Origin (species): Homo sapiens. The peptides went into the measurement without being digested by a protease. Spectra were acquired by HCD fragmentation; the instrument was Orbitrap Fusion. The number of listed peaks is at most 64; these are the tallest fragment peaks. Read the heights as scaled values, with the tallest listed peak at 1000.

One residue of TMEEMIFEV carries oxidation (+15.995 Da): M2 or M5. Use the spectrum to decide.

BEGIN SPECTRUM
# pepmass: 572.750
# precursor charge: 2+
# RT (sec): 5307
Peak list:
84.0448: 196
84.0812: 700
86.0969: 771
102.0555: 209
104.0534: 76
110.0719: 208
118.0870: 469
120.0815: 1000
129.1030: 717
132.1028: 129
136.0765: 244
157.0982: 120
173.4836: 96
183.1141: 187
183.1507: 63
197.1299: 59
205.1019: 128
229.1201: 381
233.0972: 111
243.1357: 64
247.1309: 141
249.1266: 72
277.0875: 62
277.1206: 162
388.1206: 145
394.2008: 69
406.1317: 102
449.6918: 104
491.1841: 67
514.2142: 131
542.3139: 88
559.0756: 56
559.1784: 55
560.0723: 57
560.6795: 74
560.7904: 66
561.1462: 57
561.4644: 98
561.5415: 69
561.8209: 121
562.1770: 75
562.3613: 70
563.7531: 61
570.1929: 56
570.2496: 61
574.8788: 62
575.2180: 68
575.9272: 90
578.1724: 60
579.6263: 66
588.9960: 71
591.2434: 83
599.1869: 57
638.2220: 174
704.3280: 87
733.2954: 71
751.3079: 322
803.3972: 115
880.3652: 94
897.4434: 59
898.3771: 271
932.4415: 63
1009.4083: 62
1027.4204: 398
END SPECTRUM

site: M5 | peptide: TMEEM(+15.99)IFEV. What is seen for b2 at 233.0972 and b4 at 491.1841 fits M5 and does not fit M2.

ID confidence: 99%
Labelled peaks:
imm E-H2O 84.0448
imm L/I 86.0969
imm E 102.0555
imm M 104.0534
y1 118.0870
imm F 120.0815
a2 205.1019
y2-H2O 229.1201
b2 233.0972
y2 247.1309
internal FE-CO 249.1266
internal EM(+15.99) 277.0875
internal FE 277.1206
internal EEM(+15.99)-H2O 388.1206
y3 394.2008
internal EEM(+15.99) 406.1317
b4 491.1841
precursor-H2O++ 563.7531
b5 638.2220
b6-H2O 733.2954
b6 751.3079
b7-H2O 880.3652
b7 898.3771
b8-H2O 1009.4083
b8 1027.4204